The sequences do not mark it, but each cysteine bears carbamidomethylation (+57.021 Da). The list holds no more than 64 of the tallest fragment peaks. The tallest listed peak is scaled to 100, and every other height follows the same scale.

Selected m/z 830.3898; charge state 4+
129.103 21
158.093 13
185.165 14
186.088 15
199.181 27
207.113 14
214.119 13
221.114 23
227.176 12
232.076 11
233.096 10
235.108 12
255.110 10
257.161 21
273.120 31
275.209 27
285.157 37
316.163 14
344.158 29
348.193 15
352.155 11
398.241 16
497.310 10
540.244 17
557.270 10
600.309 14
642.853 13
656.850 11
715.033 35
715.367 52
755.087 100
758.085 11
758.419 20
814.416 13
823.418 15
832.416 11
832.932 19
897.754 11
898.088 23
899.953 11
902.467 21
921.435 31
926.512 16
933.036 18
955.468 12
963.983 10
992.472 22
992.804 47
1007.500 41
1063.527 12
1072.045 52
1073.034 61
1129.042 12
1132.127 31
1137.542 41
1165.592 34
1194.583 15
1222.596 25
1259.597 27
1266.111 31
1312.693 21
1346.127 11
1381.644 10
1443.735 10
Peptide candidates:
1. ASNAGGVACSGLEMSQNAEHLSWTLEEVDKK	very likely
Elemental formula: C138H220N40O51S2; Share of listed intensity explained: 40%; Measured neutral mass: 3317.530 Da
Peak annotations: 129.103 = y1-H2O, 186.088 = internal AGG, 214.119 = internal GGV, 255.110 = b3-H2O, 273.120 = b3, 275.209 = y2, 285.157 = internal AGGV, 316.163 = a4, 344.158 = b4, 540.244 = b7-NH3, 557.270 = b7, 600.309 = y15+++, 897.754 = y23+++, 898.088 = y23+++ isotope, 899.953 = y15++, 921.435 = y24+++, 955.468 = y16-NH3++, 963.983 = y16++, 992.472 = y27+++, 992.804 = y27+++ isotope, 1007.500 = y17++, 1137.542 = y19++, 1222.596 = y21++, 1266.111 = y22++, 1346.127 = y23++, 1381.644 = y24++

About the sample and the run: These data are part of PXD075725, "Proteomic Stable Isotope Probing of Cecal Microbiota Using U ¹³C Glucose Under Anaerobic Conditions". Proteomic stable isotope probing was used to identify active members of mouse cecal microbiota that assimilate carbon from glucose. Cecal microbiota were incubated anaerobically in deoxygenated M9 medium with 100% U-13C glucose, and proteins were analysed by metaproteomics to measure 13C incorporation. The sample: organism: mouse cecal microbiota; treatment: 100% U-13C glucose labelling; medium: deoxygenated M9 medium with 0.3 g/L sodium thioglycolate; setting: anaerobic incubation. The proteins had been digested by trypsin. Spectra were recorded on Orbitrap Fusion Lumos using HCD fragmentation.